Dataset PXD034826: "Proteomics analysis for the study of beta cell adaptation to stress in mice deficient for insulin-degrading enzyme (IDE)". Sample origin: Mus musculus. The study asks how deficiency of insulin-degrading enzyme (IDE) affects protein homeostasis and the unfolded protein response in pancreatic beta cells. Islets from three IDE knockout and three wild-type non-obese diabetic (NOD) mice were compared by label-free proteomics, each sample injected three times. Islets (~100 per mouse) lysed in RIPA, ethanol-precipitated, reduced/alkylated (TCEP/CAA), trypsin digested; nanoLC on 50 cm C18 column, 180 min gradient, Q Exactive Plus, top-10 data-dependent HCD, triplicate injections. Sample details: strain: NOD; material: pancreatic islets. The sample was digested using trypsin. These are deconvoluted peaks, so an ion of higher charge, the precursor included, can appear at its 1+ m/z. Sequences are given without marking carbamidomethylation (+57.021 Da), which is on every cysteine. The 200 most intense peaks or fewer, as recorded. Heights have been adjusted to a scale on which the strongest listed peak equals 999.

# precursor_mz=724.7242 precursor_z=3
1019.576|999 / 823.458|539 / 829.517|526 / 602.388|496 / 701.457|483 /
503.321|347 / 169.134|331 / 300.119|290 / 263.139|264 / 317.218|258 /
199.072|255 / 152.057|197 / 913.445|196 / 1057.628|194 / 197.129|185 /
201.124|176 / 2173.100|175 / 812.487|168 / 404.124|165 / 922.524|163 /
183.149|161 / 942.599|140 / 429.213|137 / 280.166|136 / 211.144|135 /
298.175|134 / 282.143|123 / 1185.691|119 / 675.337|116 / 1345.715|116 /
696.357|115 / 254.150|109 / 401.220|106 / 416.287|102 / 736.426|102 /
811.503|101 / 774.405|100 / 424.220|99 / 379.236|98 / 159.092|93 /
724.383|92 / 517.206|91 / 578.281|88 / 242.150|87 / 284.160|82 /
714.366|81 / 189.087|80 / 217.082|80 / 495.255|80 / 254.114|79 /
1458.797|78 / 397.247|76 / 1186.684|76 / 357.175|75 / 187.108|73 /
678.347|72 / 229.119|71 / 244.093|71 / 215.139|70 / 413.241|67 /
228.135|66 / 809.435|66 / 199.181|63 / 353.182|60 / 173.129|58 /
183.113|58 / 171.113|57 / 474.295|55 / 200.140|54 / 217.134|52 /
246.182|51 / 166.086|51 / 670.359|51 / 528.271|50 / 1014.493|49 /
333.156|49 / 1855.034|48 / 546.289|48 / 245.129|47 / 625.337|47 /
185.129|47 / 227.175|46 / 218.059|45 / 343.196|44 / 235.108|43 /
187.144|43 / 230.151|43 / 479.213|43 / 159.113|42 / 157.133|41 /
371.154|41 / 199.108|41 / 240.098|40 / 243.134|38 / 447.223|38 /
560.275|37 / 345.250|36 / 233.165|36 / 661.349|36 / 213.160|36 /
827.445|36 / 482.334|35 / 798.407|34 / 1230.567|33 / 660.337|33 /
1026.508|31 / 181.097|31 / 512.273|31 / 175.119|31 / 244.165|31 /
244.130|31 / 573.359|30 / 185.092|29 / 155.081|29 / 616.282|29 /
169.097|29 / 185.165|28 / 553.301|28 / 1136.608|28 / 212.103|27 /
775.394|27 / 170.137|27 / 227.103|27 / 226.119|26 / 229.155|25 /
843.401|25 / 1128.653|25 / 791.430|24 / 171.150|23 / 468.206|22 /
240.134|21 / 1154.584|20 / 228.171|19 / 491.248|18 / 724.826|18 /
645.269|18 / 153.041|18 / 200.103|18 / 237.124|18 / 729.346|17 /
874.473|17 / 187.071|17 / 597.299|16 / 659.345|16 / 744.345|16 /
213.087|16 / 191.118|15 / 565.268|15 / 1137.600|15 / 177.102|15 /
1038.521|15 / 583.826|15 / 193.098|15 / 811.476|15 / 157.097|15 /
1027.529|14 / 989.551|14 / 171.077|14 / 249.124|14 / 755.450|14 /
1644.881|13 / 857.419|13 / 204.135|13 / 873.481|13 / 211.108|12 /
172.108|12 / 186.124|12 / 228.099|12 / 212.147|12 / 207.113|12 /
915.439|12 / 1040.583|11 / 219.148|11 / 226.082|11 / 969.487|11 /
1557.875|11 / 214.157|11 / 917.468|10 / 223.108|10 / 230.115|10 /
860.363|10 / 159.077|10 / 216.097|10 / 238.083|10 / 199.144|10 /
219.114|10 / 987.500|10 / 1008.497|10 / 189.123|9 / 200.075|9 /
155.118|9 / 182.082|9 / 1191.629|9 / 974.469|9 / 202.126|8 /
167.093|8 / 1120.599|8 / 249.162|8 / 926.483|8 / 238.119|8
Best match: DTTPLSVLCGADIQVVSVGIK (confidence 99%)
Modifications: only the fixed ones
Intensity explained: 37%
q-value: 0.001
From protein: Collagen alpha-1(VI) chain (Col6a1, Q04857)
Position in protein: 736-756
Measured neutral mass: 2171.151 Da
Identified fragments: 317.22 y3+; 159.11 y3++; 416.29 y4+; 503.32 y5+; 602.39 y6+; 701.46 y7+; 829.52 y8+; 942.60 y9+; 1057.63 y10+; 1128.65 y11+; 1185.69 y12+; 1345.72 y13+; 1458.80 y14+; 1557.88 y15+; 1855.03 y18+; 217.08 b2+; 528.27 b5+; 714.37 b7+; 827.45 b8+; 1230.57 b12+; 811.50 y8-H2O+; 812.49 y8-NH3+; 199.07 b2-H2O+; 300.12 b3-H2O+; 696.36 b7-H2O+; 809.44 b8-H2O+; 189.09 a2+; 226.12 internal SVG-H2O; 244.09 internal GAD; 244.13 internal SVG; 280.17 internal PLS-H2O; 298.18 internal PLS; 343.20 internal VSVG; 357.18 internal DIQ; 397.25 internal PLSV; 404.12 internal CGAD; 413.24 internal TTPL; 670.36 internal PLSVLC